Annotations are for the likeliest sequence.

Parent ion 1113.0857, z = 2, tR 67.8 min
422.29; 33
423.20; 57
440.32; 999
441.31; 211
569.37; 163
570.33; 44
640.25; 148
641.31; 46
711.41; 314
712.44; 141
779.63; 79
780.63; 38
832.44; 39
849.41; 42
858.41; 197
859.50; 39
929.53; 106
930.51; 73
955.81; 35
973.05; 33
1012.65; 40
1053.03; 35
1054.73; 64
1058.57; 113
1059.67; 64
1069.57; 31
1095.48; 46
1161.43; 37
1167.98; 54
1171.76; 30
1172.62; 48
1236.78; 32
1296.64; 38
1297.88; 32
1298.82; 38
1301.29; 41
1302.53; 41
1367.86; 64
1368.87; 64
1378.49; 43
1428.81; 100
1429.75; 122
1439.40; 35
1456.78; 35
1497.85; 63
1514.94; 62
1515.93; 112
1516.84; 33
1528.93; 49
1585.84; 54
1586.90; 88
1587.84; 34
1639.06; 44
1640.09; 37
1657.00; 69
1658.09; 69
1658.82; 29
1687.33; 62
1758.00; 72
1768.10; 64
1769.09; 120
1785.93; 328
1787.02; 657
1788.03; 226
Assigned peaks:
  422.29 y4-H2O
  423.20 y4-NH3
  440.32 y4
  569.37 y5
  570.33 y5 iso1
  640.25 y6
  641.31 y6 iso1
  711.41 y7
  712.44 y7 iso1
  779.63 b9-H2O
  780.63 b9-H2O iso1
  858.41 y8
  859.50 y8 iso1
  929.53 y9
  930.51 y9 iso1
  1054.73 b11
  1058.57 y10
  1059.67 y10 iso1
  1171.76 y11
  1296.64 b13
  1367.86 b14
  1368.87 b14 iso1
  1428.81 y13
  1497.85 b15-NH3
  1514.94 b15
  1585.84 b16
  1657.00 b17
  1658.09 b17 iso1
  1758.00 a18
  1785.93 b18
Sequence: GQIVAAGTVEQLEAFAAEPPAR, 90%
Molecular formula: C98H157N27O32
Calculated mass: 2224.1488 Da
Matched intensity: 59%
Measured neutral mass: 2224.157 Da

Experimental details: Sample species: Cutibacterium granulosum DSM 20700. Digestion was done with trypsin. Fragmentation by CID; spectra measured on Orbitrap Fusion Lumos. Fragment tolerance: 0.5 m/z.